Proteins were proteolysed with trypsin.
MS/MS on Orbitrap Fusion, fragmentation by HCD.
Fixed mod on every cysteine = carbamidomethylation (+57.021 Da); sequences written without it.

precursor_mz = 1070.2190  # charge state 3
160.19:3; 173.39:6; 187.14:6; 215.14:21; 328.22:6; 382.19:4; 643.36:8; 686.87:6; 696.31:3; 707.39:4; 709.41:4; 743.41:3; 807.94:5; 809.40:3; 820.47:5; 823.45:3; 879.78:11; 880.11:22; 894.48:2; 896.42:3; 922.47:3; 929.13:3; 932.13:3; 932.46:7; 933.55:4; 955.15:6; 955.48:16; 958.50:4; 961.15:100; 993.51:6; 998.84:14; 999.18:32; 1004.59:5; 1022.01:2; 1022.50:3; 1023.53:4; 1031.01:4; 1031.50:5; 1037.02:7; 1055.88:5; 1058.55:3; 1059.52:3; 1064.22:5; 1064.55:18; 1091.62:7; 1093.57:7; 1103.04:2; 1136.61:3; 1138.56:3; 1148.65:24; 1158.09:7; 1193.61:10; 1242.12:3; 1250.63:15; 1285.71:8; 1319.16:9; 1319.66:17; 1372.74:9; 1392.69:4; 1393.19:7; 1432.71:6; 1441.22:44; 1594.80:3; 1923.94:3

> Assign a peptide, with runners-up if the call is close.
TLIPFHNAELSAANDELSHGSALLNSFLAR
ID confidence: 99%

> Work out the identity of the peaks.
[(187.14, "a2"), (215.14, "b2"), (328.22, "b3"), (382.19, "internal-PFH"), (643.36, "y12²⁺"), (686.87, "y13²⁺"), (696.31, "internal-PFHNAE"), (707.39, "y6"), (709.41, "b6"), (743.41, "y14²⁺"), (807.94, "y15²⁺"), (820.47, "y7"), (823.45, "b7"), (894.48, "b8"), (922.47, "y17²⁺"), (933.55, "y8"), (961.15, "y27³⁺"), (993.51, "y19²⁺"), (998.84, "y28³⁺"), (999.18, "y28³⁺ M+1"), (1004.59, "y9"), (1022.01, "b19-H2O²⁺"), (1022.50, "b19-NH3²⁺"), (1023.53, "b9"), (1031.01, "b19²⁺"), (1037.02, "y20²⁺"), (1059.52, "b20²⁺"), (1064.22, "precursor-H2O³⁺"), (1064.55, "precursor-NH3³⁺"), (1091.62, "y10"), (1093.57, "y21²⁺"), (1103.04, "b21²⁺"), (1136.61, "b10"), (1138.56, "b22²⁺"), (1148.65, "y11"), (1158.09, "y22²⁺"), (1193.61, "y23²⁺"), (1242.12, "y24-NH3²⁺"), (1250.63, "y24²⁺"), (1285.71, "y12"), (1319.16, "y25²⁺"), (1319.66, "y25²⁺ M+1"), (1372.74, "y13"), (1392.69, "y26²⁺"), (1393.19, "y26²⁺ M+1"), (1432.71, "y27-NH3²⁺"), (1441.22, "y27²⁺"), (1594.80, "b15"), (1923.94, "b18")]